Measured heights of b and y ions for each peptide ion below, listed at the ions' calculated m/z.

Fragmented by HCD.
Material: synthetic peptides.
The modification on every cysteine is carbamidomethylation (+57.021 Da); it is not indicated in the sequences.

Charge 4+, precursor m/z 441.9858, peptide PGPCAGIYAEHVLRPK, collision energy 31
1. (147.113, 9) <y1>
2. (155.081, 5) <b2>
3. (244.166, 16) <y2>
4. (371.545, 7) <y9+++>
5. (375.243, 35) <y6++>
6. (400.267, 9) <y3>
7. (412.165, 28) <b4>
8. (439.764, 15) <y7++>
9. (475.283, 42) <y8++>
10. (483.202, 14) <b5>
11. (513.351, 29) <y4>
12. (540.224, 61) <b6>
13. (556.814, 100) <y9++>
14. (612.419, 31) <y5>
15. (613.356, 6) <y10++>
16. (641.867, 12) <y11++>
17. (653.308, 12) <b7>
18. (677.385, 2) <y12++>
19. (749.478, 18) <y6>
20. (878.521, 9) <y7>
21. (949.558, 4) <y8>
22. (1112.621, 1) <y9>

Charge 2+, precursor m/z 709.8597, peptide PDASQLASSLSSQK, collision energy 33
1. (147.113, 17) <y1>
2. (213.087, 99) <b2>
3. (275.171, 11) <y2>
4. (284.124, 81) <b3>
5. (362.203, 30) <y3>
6. (371.156, 32) <b4>
7. (449.235, 46) <y4>
8. (499.215, 31) <b5>
9. (562.320, 16) <y5>
10. (612.299, 23) <b6>
11. (649.352, 24) <y6>
12. (683.336, 12) <b7>
13. (736.384, 64) <y7>
14. (770.368, 4) <b8>
15. (807.421, 100) <y8>
16. (857.400, 4) <b9>
17. (920.505, 65) <y9>
18. (1048.563, 23) <y10>
19. (1135.595, 34) <y11>
20. (1206.632, 23) <y12>
21. (1321.659, 22) <y13>

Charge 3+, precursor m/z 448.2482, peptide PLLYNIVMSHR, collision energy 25
1. (175.119, 4) <y1>
2. (211.144, 10) <b2>
3. (265.629, 11) <y4++>
4. (315.163, 14) <y5++>
5. (324.228, 5) <b3>
6. (399.210, 20) <y3>
7. (487.292, 4) <b4>
8. (510.258, 4) <y8++>
9. (530.250, 100) <y4>
10. (566.800, 13) <y9++>
11. (601.334, 44) <b5>
12. (623.342, 10) <y10++>
13. (629.319, 43) <y5>
14. (714.419, 37) <b6>
15. (742.403, 4) <y6>

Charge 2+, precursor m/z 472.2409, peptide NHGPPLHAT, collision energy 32
1. (120.066, 60) <y1>
2. (252.109, 100) <b2>
3. (309.131, 36) <b3>
4. (328.162, 22) <y3>
5. (377.193, 50) <b7++>
6. (412.712, 22) <b8++>
7. (415.219, 18) <y8++>
8. (616.320, 88) <b6>
9. (635.351, 60) <y6>
10. (692.373, 55) <y7>

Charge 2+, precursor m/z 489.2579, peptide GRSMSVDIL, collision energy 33
1. (132.102, 15) <y1>
2. (214.130, 1) <b2>
3. (245.186, 5) <y2>
4. (301.162, 1) <b3>
5. (367.169, 1) <b7++>
6. (432.202, 2) <b4>
7. (519.234, 6) <b5>
8. (618.303, 5) <b6>
9. (733.330, 100) <b7>
10. (846.414, 10) <b8>

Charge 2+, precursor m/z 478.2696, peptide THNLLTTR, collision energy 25
1. (175.119, 3) <y1>
2. (239.114, 81) <b2>
3. (276.167, 2) <y2>
4. (353.157, 12) <b3>
5. (377.214, 8) <y3>
6. (427.746, 45) <y7++>
7. (466.241, 8) <b4>
8. (490.298, 16) <y4>
9. (579.325, 4) <b5>
10. (603.382, 19) <y5>
11. (680.373, 1) <b6>
12. (717.425, 100) <y6>
13. (781.420, 1) <b7>
14. (854.484, 1) <y7>

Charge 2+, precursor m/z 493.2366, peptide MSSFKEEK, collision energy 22
1. (147.113, 51) <y1>
2. (219.080, 45) <b2>
3. (276.155, 64) <y2>
4. (384.200, 39) <y6++>
5. (427.716, 46) <y7++>
6. (680.361, 26) <y5>
7. (710.318, 72) <b6>
8. (767.393, 87) <y6>
9. (839.360, 26) <b7>
10. (854.425, 100) <y7>